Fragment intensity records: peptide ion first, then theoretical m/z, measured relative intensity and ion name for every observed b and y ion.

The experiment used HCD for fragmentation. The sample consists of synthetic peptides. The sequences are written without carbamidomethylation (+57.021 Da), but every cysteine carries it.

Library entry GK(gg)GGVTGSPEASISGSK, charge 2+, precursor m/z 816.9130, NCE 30
147.113 (I=3) [y1]
234.145 (I=5) [y2]
291.166 (I=10) [y3]
300.167 (I=40) [b2]
357.188 (I=14) [b3]
378.198 (I=34) [y4]
414.210 (I=10) [b4]
491.282 (I=12) [y5]
513.278 (I=41) [b5]
578.314 (I=22) [y6]
614.326 (I=20) [b6]
649.352 (I=17) [y7]
671.347 (I=8) [b7]
758.379 (I=19) [b8]
778.394 (I=4) [y8]
788.402 (I=15) [y16++]
875.447 (I=80) [y9]
962.479 (I=22) [y10]
984.474 (I=3) [b10]
1019.500 (I=66) [y11]
1055.512 (I=4) [b11]
1120.548 (I=100) [y12]
1142.544 (I=4) [b12]
1219.616 (I=16) [y13]
1255.628 (I=4) [b13]
1276.638 (I=20) [y14]
1333.659 (I=77) [y15]
1342.660 (I=2) [b14]

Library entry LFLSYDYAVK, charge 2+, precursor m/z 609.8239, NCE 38
147.113 (I=27) [y1]
246.181 (I=35) [y2]
261.160 (I=100) [b2]
317.218 (I=40) [y3]
374.244 (I=2) [b3]
480.282 (I=51) [y4]
595.309 (I=19) [y5]
758.372 (I=20) [y6]
845.404 (I=55) [y7]
958.488 (I=36) [y8]
1105.556 (I=7) [y9]

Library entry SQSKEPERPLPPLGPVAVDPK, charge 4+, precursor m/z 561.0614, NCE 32
147.113 (I=4) [y1]
216.098 (I=9) [b2]
244.166 (I=72) [y2]
303.130 (I=2) [b3]
359.193 (I=4) [y3]
363.213 (I=8) [y7++]
384.872 (I=5) [b10+++]
391.724 (I=3) [y8++]
417.223 (I=7) [b11+++]
458.261 (I=5) [y4]
471.736 (I=1) [b8++]
506.275 (I=1) [b14+++]
520.262 (I=2) [b9++]
529.298 (I=20) [y5]
560.267 (I=4) [b5]
576.804 (I=100) [b10++]
625.330 (I=15) [b11++]
628.366 (I=11) [y6]
673.857 (I=4) [b12++]
725.419 (I=8) [y7]
730.399 (I=9) [b13++]
758.910 (I=30) [b14++]
782.441 (I=12) [y8]
856.970 (I=2) [b16++]
892.489 (I=1) [b17++]
895.525 (I=1) [y9]
1152.601 (I=2) [b10]

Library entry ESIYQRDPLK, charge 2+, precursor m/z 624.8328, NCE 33
147.113 (I=42) [y1]
217.082 (I=14) [b2]
260.197 (I=16) [y2]
330.166 (I=6) [b3]
357.250 (I=69) [y3]
460.253 (I=7) [y7++]
516.795 (I=5) [y8++]
560.311 (I=8) [y9++]
628.378 (I=9) [y5]
756.436 (I=21) [y6]
777.389 (I=6) [b6]
892.416 (I=100) [b7]
919.500 (I=50) [y7]
989.469 (I=6) [b8]
1032.584 (I=13) [y8]
1102.553 (I=21) [b9]
1119.616 (I=3) [y9]

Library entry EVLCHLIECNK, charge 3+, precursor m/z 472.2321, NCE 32
131.081 (I=2) [y2++]
147.113 (I=30) [y1]
229.118 (I=17) [b2]
261.156 (I=18) [y2]
342.202 (I=3) [b3]
421.186 (I=27) [y3]
457.232 (I=56) [y7++]
537.247 (I=100) [y8++]
550.229 (I=49) [y4]
593.789 (I=44) [y9++]
663.313 (I=52) [y5]
776.397 (I=47) [y6]
913.456 (I=26) [y7]

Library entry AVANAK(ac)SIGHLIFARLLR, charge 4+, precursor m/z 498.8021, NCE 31
171.113 (I=23) [b2]
175.119 (I=7) [y1]
242.150 (I=10) [b3]
356.193 (I=3) [b4]
444.793 (I=3) [y7++]
522.659 (I=17) [y13+++]
546.339 (I=17) [y14+++]
569.864 (I=11) [y9++]
584.353 (I=13) [y15+++]
598.375 (I=39) [y10++]
608.032 (I=15) [y16+++]
654.917 (I=22) [y11++]
698.433 (I=100) [y12++]
783.486 (I=32) [y13++]
819.004 (I=30) [y14++]

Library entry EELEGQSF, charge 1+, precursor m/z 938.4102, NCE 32
166.086 (I=20) [y1]
253.118 (I=29) [y2]
259.092 (I=100) [b2]
372.177 (I=37) [b3]
438.198 (I=5) [y4]
501.219 (I=15) [b4]
558.241 (I=4) [b5]
567.241 (I=3) [y5]
680.325 (I=3) [y6]
686.299 (I=3) [b6]
773.331 (I=3) [b7]

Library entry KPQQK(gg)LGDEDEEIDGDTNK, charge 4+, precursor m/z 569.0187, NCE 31
147.113 (I=7) [y1]
226.155 (I=8) [b2]
261.156 (I=7) [y2]
325.143 (I=7) [y6++]
354.214 (I=5) [b3]
362.203 (I=13) [y3]
362.709 (I=2) [b5++]
381.685 (I=5) [y7++]
419.251 (I=3) [b6++]
477.230 (I=5) [y4]
482.272 (I=3) [b4]
505.275 (I=5) [b8++]
534.252 (I=40) [y5]
569.796 (I=16) [b9++]
627.310 (I=23) [b10++]
649.279 (I=100) [y6]
691.831 (I=36) [b11++]
724.410 (I=4) [b5]
756.352 (I=77) [b12++]
762.363 (I=17) [y7]
812.894 (I=3) [b13++]
837.494 (I=10) [b6]
1009.543 (I=4) [b8]
1138.585 (I=2) [b9]

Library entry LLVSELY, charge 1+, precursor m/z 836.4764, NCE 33
182.081 (I=11) [y1]
227.175 (I=100) [b2]
295.165 (I=31) [y2]
326.244 (I=24) [b3]
413.276 (I=11) [b4]
424.208 (I=2) [y3]
511.240 (I=3) [y4]
542.318 (I=24) [b5]
655.403 (I=4) [b6]

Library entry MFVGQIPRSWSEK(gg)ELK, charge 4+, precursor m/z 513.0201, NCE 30
147.113 (I=11) [y1]
254.145 (I=1) [y5+++]
260.197 (I=10) [y2]
279.116 (I=21) [b2]
378.185 (I=3) [b3]
389.239 (I=3) [y3]
458.577 (I=1) [y10+++]
563.265 (I=4) [b5]
590.988 (I=2) [y14+++]
631.377 (I=8) [y4]
638.836 (I=2) [y9++]
687.362 (I=72) [y10++]
743.904 (I=25) [y11++]
760.420 (I=3) [y5]
807.934 (I=24) [y12++]
836.444 (I=100) [y13++]
847.452 (I=3) [y6]
885.979 (I=8) [y14++]

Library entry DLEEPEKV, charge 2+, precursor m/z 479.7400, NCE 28
118.086 (I=10) [y1]
229.118 (I=76) [b2]
236.642 (I=11) [y4++]
246.181 (I=24) [y2]
358.161 (I=28) [b3]
365.685 (I=4) [y6++]
375.224 (I=5) [y3]
422.227 (I=5) [y7++]
472.277 (I=98) [y4]
487.203 (I=12) [b4]
601.319 (I=36) [y5]
730.362 (I=100) [y6]
841.394 (I=2) [b7]